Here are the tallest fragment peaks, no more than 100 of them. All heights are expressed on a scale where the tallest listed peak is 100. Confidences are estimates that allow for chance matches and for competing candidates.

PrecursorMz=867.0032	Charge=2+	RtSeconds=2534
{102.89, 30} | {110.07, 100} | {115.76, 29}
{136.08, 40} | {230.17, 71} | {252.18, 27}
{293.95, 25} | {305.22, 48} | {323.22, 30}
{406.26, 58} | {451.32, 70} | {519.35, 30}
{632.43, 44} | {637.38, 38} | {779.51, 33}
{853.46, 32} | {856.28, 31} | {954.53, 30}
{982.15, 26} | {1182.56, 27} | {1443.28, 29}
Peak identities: 451.32 y1 +K[+304.2071] | 637.38 y3 +GE | 853.46 y5 +SE | 406.26 b1 +[+304.2071]-T | 519.35 b2 +L | 632.43 b3 +L | 779.51 b4 +F | 305.22 intact tag
First choice: [+304.2071]-TLLFTSEGEK[+304.2071]
Conf.: very strong, 99%
Mods: a TMTpro tag on the N-terminus and a TMTpro tag on K10
Monoisotopic mass: 1731.9904 Da
Share of listed intensity explained: 42%
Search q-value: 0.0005
Precursor neutral mass: 1731.992 Da

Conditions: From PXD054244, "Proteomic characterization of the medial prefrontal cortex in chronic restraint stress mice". Organism(s): Mus musculus. Conditions of this sample: material: medial prefrontal cortex. Digestion of the proteins employed trypsin. Instrument = Orbitrap Fusion Lumos.